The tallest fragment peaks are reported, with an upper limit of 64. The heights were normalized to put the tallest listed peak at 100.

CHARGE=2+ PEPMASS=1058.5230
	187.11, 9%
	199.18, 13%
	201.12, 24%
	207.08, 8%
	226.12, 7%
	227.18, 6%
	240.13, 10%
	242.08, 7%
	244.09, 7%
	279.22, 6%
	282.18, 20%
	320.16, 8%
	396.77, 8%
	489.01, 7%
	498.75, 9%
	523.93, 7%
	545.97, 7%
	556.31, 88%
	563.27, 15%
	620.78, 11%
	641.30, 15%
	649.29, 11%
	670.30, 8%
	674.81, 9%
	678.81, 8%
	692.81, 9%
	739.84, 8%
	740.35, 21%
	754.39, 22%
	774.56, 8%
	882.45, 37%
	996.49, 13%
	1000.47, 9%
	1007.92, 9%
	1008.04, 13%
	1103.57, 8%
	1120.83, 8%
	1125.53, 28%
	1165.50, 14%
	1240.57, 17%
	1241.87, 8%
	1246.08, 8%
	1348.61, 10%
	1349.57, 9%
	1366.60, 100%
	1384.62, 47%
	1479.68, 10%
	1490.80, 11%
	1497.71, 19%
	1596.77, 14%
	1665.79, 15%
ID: WPGATQIQNEDGSLVSLIGM (0.60); or PWGATQIQNEDGSLVSLIGM (0.40)
Observed mass: 2115.031 Da
Assignments for the first candidate: internal-VS (187.11); internal-LI-28 (199.18); internal-SL (201.12); y(2) (207.08); internal-PGA (226.12); internal-LI (227.18); internal-NE (244.09); y(3) (320.16); b(6) (641.30); b(7) (754.39); b(8) (882.45); b(9) (996.49); b(10) (1125.53); b(11) (1240.57); b(13)-18 (1366.60); b(13) (1384.62); b(14)-18 (1479.68); b(14) (1497.71); b(15) (1596.77); b(16)-18 (1665.79)

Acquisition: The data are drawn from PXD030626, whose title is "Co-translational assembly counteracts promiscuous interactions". The sample under study is from Saccharomyces cerevisiae. The sample: material: affinity pull-down eluate. Protease used: trypsin. Analysis was carried out on Orbitrap Fusion Lumos. Where isotope peaks gave a fragment's charge, it was converted to its singly charged m/z.